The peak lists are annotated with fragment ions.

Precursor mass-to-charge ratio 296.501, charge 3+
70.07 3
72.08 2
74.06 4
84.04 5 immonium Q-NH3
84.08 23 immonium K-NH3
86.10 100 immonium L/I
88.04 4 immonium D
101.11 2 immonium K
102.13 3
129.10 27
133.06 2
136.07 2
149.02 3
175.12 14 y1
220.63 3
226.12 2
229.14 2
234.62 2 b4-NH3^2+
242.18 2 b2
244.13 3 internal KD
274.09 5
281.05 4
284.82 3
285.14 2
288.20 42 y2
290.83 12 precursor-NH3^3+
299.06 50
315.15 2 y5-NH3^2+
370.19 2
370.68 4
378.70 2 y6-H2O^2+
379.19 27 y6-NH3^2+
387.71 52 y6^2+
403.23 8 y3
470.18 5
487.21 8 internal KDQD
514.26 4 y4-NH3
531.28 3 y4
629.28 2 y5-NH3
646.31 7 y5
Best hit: LKDQDLR - near certain
Modified residues: none; Intensity explained: 71%; Bonds covered: 6 of 6; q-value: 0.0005; Protein's organism: Homo sapiens

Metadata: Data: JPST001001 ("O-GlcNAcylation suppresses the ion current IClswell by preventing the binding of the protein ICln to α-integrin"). The sample is from Homo sapiens. The digestion used trypsin. Mass spectrometer: Q Exactive.